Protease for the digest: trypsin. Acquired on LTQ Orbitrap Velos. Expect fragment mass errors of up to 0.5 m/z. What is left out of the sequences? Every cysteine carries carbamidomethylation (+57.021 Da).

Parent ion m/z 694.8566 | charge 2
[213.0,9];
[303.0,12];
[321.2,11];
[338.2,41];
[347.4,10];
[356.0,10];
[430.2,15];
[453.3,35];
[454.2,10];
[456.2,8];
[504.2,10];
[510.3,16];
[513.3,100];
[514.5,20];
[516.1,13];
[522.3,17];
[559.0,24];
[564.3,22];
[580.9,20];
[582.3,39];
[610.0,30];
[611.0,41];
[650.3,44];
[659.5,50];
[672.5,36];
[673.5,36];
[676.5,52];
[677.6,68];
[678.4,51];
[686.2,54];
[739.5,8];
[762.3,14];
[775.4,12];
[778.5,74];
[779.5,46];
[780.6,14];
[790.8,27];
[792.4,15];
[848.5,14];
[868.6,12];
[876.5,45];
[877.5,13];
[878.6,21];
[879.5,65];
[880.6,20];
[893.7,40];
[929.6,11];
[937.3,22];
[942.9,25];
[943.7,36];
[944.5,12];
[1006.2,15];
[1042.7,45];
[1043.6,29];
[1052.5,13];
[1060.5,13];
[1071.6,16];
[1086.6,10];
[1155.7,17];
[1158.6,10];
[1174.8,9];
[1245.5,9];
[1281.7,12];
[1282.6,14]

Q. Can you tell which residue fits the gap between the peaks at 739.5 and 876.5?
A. The difference is 137.0, which corresponds to histidine (H), residue mass 137.1.

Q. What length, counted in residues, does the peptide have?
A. It contains 13 residues.

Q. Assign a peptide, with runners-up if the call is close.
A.
* FAQYTGAHPIAGR [secure]

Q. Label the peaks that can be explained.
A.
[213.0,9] [?];
[303.0,12] [y3+];
[321.2,11] [?];
[338.2,41] [?];
[347.4,10] [b3+];
[356.0,10] [?];
[430.2,15] [?];
[453.3,35] [?];
[454.2,10] [?];
[456.2,8] [?];
[504.2,10] [?];
[510.3,16] [b4+];
[513.3,100] [y5+];
[514.5,20] [?];
[516.1,13] [?];
[522.3,17] [?];
[559.0,24] [?];
[564.3,22] [?];
[580.9,20] [?];
[582.3,39] [?];
[610.0,30] [?];
[611.0,41] [?];
[650.3,44] [y6+];
[659.5,50] [?];
[672.5,36] [?];
[673.5,36] [?];
[676.5,52] [?];
[677.6,68] [?];
[678.4,51] [?];
[686.2,54] [precursor-H2O++];
[739.5,8] [b7+];
[762.3,14] [?];
[775.4,12] [?];
[778.5,74] [y8+];
[779.5,46] [y8+ 13C];
[780.6,14] [?];
[790.8,27] [?];
[792.4,15] [?];
[848.5,14] [?];
[868.6,12] [?];
[876.5,45] [b8+];
[877.5,13] [b8+ 13C];
[878.6,21] [?];
[879.5,65] [y9+];
[880.6,20] [y9+ 13C];
[893.7,40] [?];
[929.6,11] [?];
[937.3,22] [?];
[942.9,25] [?];
[943.7,36] [?];
[944.5,12] [?];
[1006.2,15] [?];
[1042.7,45] [y10+];
[1043.6,29] [y10+ 13C];
[1052.5,13] [?];
[1060.5,13] [?];
[1071.6,16] [?];
[1086.6,10] [b10+];
[1155.7,17] [?];
[1158.6,10] [?];
[1174.8,9] [?];
[1245.5,9] [?];
[1281.7,12] [?];
[1282.6,14] [?]

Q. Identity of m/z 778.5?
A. The annotation at m/z 778.5 is y8+, which stands for the last 8 residues (GAHPIAGR), charge 1+.

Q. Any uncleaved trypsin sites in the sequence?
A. The peptide contains none.

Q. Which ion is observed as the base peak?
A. The peak at m/z 513.3 comes from y5+, that is, the last 5 residues (PIAGR), charge 1+.

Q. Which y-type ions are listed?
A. y3, y5, y6, y8, y9 and y10.